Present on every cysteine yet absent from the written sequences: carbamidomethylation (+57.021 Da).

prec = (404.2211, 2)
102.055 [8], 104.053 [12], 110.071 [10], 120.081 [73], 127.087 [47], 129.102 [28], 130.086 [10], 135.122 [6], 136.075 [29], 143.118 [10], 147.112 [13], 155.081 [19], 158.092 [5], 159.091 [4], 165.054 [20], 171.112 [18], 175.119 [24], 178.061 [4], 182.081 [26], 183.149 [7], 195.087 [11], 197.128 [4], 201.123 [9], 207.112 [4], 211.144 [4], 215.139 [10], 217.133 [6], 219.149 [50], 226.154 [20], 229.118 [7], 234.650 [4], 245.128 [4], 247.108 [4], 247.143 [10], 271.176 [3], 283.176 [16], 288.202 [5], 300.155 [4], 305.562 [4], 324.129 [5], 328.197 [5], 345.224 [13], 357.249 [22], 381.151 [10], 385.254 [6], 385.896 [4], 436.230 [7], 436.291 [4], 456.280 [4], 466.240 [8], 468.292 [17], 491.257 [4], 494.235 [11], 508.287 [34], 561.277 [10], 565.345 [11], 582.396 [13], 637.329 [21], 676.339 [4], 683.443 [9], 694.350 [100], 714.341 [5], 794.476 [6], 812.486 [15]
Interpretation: IGEYGLR - almost certain, 99%
Modifications: none
Chemical formula: C36H58N10O11
Precursor error: -1.2 ppm
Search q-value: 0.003
Taxon: Mus musculus
Observed mass: 806.428 Da
Termini: one end was not made by the enzyme
Residues the ladder does not order: none
Interpreted peaks:
102.055 [8] = immonium E, 104.053 [12] = ?, 110.071 [10] = ?, 120.081 [73] = ?, 127.087 [47] = ?, 129.102 [28] = ?, 130.086 [10] = ?, 135.122 [6] = ?, 136.075 [29] = immonium Y, 143.118 [10] = a2+, 147.112 [13] = ?, 155.081 [19] = ?, 158.092 [5] = y1-NH3+, 159.091 [4] = ?, 165.054 [20] = ?, 171.112 [18] = b2+, 175.119 [24] = y1+, 178.061 [4] = ?, 182.081 [26] = ?, 183.149 [7] = ?, 195.087 [11] = ?, 197.128 [4] = ?, 201.123 [9] = ?, 207.112 [4] = ?, 211.144 [4] = ?, 215.139 [10] = ?, 217.133 [6] = ?, 219.149 [50] = ?, 226.154 [20] = ?, 229.118 [7] = ?, 234.650 [4] = ?, 245.128 [4] = ?, 247.108 [4] = ?, 247.143 [10] = ?, 271.176 [3] = y2-NH3+, 283.176 [16] = ?, 288.202 [5] = y2+, 300.155 [4] = b3+, 305.562 [4] = ?, 324.129 [5] = ?, 328.197 [5] = y3-NH3+, 345.224 [13] = y3+, 357.249 [22] = ?, 381.151 [10] = ?, 385.254 [6] = ?, 385.896 [4] = ?, 436.230 [7] = ?, 436.291 [4] = ?, 456.280 [4] = ?, 466.240 [8] = ?, 468.292 [17] = ?, 491.257 [4] = y4-NH3+, 494.235 [11] = ?, 508.287 [34] = y4+, 561.277 [10] = ?, 565.345 [11] = ?, 582.396 [13] = ?, 637.329 [21] = y5+, 676.339 [4] = y6-H2O+, 683.443 [9] = ?, 694.350 [100] = y6+, 714.341 [5] = ?, 794.476 [6] = ?, 812.486 [15] = ?

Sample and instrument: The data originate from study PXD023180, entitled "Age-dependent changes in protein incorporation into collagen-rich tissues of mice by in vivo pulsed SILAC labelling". Organism of origin: Mus musculus. Sample conditions: treatment: pulsed SILAC heavy lysine diet. The digestion used trypsin. Spectra were acquired by HCD fragmentation.